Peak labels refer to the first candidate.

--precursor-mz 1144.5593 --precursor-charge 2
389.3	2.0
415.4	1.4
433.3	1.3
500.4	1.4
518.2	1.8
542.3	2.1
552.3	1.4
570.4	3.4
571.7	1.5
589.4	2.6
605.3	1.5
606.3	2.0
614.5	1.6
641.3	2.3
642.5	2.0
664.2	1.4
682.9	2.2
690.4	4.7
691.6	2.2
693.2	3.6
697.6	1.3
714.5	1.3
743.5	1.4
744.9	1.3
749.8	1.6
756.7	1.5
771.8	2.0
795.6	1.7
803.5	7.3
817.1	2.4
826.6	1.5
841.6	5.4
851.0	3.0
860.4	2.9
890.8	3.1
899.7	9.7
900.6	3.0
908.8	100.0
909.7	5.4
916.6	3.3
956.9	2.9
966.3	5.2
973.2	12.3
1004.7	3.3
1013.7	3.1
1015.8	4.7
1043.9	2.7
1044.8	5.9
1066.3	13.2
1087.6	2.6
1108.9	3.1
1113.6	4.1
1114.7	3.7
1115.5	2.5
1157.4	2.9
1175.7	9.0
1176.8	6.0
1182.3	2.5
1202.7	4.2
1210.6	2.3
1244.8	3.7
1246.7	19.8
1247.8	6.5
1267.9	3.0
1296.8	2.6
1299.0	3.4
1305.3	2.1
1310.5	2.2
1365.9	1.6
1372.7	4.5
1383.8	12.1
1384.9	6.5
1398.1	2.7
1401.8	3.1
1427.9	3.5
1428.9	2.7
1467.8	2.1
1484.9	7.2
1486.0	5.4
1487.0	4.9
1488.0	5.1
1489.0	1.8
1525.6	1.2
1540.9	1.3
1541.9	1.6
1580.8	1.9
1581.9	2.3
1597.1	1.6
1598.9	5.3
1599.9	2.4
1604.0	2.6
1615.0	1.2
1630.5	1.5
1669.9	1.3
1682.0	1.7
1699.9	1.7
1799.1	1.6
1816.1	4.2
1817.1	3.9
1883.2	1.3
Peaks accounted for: 389.3 -> y3 +IEK | 589.4 -> y5 +AE | 690.4 -> y6 +T | 803.5 -> y7 +L | 916.6 -> y8 +L | 1044.8 -> y9 +Q | 1175.7 -> y10 +M | 1246.7 -> y11 +A | 1383.8 -> y12 +H | 1484.9 -> y13 +T | 1816.1 -> y16 +PSF | 908.8 -> y16++ | 1066.3 -> y19++ +SLD | 570.4 -> b5 | 1113.6 -> b10 | 1244.8 -> b11 +M | 1372.7 -> b12 +Q | 1598.9 -> b14 +LL | 1699.9 -> b15 +T | 1581.9 -> b14-NH3 | 542.3 -> a5 | 899.7 -> y16-H2O++ or y8-NH3 | 691.6 -> y6 isotope | 1176.8 -> y10 isotope | 1247.8 -> y11 isotope | 1384.9 -> y12 isotope | 1486.0 -> y13 isotope | 1599.9 -> b14 isotope | 1817.1 -> y16 isotope
Peptide call: (ac)-DSLDPSFTHAMQLLTAEIEK, 0.85; else anything else, 0.15
Calculated mass: 2287.1042 Da
Precursor error: -0.1 ppm
Explained intensity: 59%

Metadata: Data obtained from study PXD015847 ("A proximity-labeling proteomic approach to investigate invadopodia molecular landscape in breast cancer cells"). The sample derives from Homo sapiens. BioID proximity biotinylation was used to map the in-cell neighbours of the invadopodia protein Tks5 in MDA-MB-231 breast cancer cells seeded on gelatin. Biotinylated proteins captured from cells expressing full-length Tks5-BirA*, PX-domain-deleted Tks5-BirA* (short form, not localized to invadopodia) or BirA* alone were compared by label-free quantification, with biological duplicates each injected three times. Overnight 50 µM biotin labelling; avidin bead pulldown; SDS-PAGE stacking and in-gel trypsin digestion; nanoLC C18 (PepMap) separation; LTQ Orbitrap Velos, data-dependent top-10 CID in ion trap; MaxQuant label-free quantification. Sample conditions: strain: MDA-MB-231; material: cells; extract: avidin pulldown of biotinylated proteins. The digest was prepared with trypsin. The spectra were recorded on LTQ Orbitrap Velos. Expect fragment mass errors of up to 0.5 m/z.